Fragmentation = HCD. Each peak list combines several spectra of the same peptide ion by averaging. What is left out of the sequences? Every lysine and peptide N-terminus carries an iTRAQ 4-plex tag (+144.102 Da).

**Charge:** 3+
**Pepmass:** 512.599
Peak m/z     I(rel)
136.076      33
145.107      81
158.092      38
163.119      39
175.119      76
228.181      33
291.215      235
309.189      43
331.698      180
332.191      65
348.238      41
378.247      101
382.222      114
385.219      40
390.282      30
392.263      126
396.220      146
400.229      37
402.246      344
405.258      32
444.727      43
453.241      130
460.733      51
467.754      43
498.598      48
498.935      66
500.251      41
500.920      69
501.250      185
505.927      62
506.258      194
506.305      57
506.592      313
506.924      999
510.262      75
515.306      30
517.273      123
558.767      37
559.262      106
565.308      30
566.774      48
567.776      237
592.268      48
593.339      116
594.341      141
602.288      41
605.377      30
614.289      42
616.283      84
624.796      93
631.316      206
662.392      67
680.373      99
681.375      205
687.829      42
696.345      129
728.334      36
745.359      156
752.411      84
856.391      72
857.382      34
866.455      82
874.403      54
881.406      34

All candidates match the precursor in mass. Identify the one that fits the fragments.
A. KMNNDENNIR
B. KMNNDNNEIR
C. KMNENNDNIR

C, i.e. KMNENNDNIR.

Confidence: near certain
Fragment matches:
mz,ion
175.119,y1
402.246,y3
517.273,y4
631.316,y5
745.359,y6
874.403,y7
662.392,b3
331.698,b3^2
396.220,b4^2
453.241,b5^2
510.262,b6^2
567.776,b7^2
624.796,b8^2
158.092,y1-NH3
385.219,y3-NH3
500.251,y4-NH3
614.289,y5-NH3
728.334,y6-NH3
856.391,y7-H2O
857.382,y7-NH3
444.727,b5-NH3^2
558.767,b7-H2O^2
559.262,b7-NH3^2
616.283,b8-NH3^2
506.592,p-H2O^3
506.924,p-NH3^3
145.107,tag ion